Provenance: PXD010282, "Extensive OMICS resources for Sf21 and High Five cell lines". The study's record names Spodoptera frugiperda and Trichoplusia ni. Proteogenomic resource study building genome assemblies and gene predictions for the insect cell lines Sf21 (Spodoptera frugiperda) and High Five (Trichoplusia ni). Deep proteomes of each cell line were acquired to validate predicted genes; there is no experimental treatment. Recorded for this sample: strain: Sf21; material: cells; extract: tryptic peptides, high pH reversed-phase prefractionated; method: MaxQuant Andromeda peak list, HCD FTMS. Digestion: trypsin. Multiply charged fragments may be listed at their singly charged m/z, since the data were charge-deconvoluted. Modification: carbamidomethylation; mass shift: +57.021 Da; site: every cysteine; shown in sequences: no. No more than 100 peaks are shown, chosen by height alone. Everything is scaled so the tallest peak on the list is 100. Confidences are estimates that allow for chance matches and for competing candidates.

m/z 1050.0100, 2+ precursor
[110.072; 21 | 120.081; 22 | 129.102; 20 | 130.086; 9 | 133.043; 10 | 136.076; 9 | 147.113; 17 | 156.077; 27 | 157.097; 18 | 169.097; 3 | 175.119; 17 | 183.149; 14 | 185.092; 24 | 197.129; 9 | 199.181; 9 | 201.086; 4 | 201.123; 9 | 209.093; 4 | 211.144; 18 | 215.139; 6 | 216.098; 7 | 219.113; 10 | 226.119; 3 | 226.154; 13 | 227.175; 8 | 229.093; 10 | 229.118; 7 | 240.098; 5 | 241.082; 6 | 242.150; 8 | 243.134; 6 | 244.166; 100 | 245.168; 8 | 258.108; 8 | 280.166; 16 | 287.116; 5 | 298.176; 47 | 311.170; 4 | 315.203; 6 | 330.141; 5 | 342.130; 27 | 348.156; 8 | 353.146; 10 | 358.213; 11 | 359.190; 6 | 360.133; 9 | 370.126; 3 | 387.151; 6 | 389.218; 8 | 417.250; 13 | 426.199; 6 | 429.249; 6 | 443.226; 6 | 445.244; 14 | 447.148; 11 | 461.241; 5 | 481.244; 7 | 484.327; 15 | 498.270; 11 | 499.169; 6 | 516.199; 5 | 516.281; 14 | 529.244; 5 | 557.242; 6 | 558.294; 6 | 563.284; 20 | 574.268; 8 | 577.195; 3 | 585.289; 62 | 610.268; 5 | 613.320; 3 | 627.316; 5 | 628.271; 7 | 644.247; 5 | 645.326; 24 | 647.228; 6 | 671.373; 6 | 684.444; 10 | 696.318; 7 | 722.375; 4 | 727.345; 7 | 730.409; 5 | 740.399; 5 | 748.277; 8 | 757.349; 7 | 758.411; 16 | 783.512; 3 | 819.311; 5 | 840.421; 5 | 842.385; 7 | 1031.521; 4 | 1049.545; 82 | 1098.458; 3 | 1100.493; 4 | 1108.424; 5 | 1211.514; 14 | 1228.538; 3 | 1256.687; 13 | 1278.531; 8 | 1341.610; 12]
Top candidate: SPLFAELLQEEEQPEDPK - very strong, 99%
PTMs: none
Elemental formula: C93H143N21O34
Calculated monoisotopic mass: 2098.0106 Da
Bonds covered: 12 of 17
Order not shown by the fragments: S1-P2, Q9-E11, E12-Q13, P14-E15
Peak assignments:
  147.113 y(1)
  244.166 y(2)
  359.190 y(3)
  585.289 y(5)
  842.385 y(7)
  1228.538 y(10)
  1341.610 y(11)
  185.092 b(2)
  298.176 b(3)
  445.244 b(4)
  516.281 b(5)
  645.326 b(6)
  758.411 b(7)
  129.102 y(1)-H2O
  130.086 y(1)-NH3
  226.154 y(2)-H2O
  696.318 y(6)-NH3
  1211.514 y(10)-NH3
  280.166 b(3)-H2O
  498.270 b(5)-H2O
  627.316 b(6)-H2O
  740.399 b(7)-H2O
  157.097 a(2)
  417.250 a(4)
  730.409 a(7)
  183.149 internal PL-CO
  199.181 internal LL-CO
  201.086 internal AE
  211.144 internal PL
  215.139 internal EL-CO
  219.113 internal FA
  226.119 internal QP
  227.175 internal LL
  240.098 internal QE-H2O
  242.150 internal LQ
  243.134 internal EL
  258.108 internal QE
  330.141 internal FAE-H2O
  342.130 internal PED
  348.156 internal FAE
  358.213 internal PLF
  387.151 internal QEE
  429.249 internal PLFA
  461.241 internal LFAE
  516.199 internal QEEE
  558.294 internal PLFAE
  671.373 internal PLFAEL
  120.081 F immonium
  245.168 y(2)+i